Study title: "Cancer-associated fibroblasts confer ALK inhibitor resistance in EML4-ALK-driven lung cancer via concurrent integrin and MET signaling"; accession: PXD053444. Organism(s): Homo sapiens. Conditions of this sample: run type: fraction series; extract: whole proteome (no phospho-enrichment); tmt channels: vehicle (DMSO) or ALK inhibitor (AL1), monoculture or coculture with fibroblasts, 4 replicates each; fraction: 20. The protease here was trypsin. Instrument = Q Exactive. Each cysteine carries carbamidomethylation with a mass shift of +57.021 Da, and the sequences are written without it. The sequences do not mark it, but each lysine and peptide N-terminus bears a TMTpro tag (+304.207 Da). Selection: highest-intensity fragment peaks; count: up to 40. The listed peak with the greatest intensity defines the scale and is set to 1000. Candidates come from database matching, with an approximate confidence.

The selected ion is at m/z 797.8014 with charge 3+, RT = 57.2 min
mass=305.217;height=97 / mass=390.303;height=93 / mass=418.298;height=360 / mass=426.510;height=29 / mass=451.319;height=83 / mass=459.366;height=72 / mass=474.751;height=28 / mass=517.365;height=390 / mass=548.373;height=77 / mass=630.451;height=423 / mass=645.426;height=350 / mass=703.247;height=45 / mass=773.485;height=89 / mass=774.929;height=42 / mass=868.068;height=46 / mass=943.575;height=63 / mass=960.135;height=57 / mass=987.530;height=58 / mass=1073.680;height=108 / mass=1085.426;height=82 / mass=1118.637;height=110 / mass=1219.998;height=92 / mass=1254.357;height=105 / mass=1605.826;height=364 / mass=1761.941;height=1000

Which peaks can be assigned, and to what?
| m/z | ion |
|---|---|
| 390.303 | a1 |
| 418.298 | b1 |
| 451.319 | y1 |
| 517.365 | b2 |
| 548.373 | y2 |
| 630.451 | b3 |
| 645.426 | y3 |
| 773.485 | y5 |
| 943.575 | b6 |
| 1761.941 | y14 |

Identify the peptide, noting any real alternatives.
{"LVIPSELGYGERGAPPK": "high"}

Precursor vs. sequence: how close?
We calculate m/z 797.8012, so the error is +0.2 ppm.

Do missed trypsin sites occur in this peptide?
The sequence shows 1: after R12.

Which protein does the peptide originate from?
Peptidyl-prolyl cis-trans isomerase FKBP2 (FKBP2, P26885), residues 104 to 120.